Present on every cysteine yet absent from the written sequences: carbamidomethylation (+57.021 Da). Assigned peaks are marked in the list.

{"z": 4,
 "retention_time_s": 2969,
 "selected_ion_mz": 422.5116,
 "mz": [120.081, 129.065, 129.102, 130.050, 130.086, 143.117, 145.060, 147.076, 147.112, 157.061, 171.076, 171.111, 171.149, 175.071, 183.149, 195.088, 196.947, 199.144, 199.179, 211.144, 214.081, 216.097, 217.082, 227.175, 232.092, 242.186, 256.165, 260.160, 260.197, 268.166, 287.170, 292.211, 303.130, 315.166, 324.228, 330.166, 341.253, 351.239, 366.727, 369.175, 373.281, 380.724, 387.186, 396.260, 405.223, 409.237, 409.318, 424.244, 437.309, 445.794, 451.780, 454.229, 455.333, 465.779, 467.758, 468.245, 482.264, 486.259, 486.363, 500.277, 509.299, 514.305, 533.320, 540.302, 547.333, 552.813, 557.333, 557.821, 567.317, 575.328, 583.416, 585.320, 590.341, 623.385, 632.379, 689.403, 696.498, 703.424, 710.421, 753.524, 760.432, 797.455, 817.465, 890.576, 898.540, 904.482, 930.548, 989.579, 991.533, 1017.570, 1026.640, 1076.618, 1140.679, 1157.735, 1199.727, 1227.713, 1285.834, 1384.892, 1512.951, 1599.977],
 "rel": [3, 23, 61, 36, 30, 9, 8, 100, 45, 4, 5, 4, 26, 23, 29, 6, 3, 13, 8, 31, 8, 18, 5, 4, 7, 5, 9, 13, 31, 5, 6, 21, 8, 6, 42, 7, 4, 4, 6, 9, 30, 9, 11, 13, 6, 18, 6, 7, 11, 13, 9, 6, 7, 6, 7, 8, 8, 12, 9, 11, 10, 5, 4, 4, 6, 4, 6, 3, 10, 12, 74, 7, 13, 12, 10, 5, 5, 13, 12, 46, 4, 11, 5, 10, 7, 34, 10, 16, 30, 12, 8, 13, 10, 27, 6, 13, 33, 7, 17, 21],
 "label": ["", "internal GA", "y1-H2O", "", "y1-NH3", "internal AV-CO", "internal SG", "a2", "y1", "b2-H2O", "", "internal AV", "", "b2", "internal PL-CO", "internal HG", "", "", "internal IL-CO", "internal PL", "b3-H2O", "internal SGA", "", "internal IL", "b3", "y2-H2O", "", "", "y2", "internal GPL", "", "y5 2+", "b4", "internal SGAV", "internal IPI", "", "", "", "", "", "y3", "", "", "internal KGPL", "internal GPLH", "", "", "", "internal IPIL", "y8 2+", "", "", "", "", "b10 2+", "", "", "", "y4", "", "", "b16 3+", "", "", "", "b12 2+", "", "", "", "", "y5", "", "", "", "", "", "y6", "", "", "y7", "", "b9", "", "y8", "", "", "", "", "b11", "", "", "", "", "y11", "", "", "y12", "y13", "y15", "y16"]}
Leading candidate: SSGAVKGPLHGIPILLK (very high, 99%)
Modified residues: none; Explained intensity: 63%; Backbone bonds with an ion: 14 of 16; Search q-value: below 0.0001; Protein: Amidase domain-containing protein (SMACR_00502, A0A8S9A442); Location: 103-119; Observed mass: 1686.017 Da; Residues the ladder does not order: G7-L9

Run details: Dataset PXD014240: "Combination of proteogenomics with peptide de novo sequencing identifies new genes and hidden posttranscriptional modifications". The sample originates from Sordaria macrospora. Sample conditions: strain: R19027 (wild type); genotype: wild type; genome: PRJNA391581; material: mycelium; time: 7 days; medium: BMM liquid medium; method: trypsin digestion, pH 8. Protease: trypsin.